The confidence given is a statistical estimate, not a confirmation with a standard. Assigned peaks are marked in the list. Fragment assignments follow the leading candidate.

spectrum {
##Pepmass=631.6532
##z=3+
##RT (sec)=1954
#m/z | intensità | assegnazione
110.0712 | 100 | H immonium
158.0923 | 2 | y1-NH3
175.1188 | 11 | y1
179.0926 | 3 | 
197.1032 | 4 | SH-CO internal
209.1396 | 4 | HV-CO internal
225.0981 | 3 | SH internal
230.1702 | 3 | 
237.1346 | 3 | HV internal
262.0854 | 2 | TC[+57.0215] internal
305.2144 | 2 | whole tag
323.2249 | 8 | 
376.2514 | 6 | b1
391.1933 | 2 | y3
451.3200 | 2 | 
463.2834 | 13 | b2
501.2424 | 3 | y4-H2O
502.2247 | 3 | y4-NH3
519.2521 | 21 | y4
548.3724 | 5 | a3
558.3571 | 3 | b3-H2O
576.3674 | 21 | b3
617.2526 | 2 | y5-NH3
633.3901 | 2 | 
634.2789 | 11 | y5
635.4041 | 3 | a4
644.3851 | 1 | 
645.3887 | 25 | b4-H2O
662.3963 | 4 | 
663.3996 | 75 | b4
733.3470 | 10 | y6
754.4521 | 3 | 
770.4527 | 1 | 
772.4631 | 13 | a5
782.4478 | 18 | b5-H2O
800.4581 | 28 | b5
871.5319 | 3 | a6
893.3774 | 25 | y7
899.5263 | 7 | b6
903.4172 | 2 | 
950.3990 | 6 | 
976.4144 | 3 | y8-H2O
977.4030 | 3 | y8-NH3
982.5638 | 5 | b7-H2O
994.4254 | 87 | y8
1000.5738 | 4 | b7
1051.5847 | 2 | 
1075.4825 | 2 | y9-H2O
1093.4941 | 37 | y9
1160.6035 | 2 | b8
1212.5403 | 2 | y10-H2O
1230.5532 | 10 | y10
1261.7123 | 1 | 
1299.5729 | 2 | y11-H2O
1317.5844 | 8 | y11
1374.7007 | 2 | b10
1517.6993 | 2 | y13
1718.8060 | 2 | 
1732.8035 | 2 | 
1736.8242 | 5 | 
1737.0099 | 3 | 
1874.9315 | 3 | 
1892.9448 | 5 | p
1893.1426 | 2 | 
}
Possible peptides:
- [+304.2071]-ASISHVTC[+57.0215]VDQSER | firm
Modified residues: a TMTpro tag on the N-terminus and carbamidomethylation on C8
Precursor mass error: -0.3 ppm
Intensity explained: 92%
Source protein: C2CD2-like (C2cd2l, F7EUW3)
Protein positions: 135-148
Species: Rattus norvegicus

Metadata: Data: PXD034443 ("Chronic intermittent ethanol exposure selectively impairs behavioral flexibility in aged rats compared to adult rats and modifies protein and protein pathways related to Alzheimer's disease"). The sample was prepared from Rattus norvegicus. Sample details: material: hippocampus; time: young adult (8 weeks old at start); tmt mix: ethanol gavage and water gavage rats; fraction: 19. The digesting enzyme was trypsin. Instrument used: Q Exactive HF.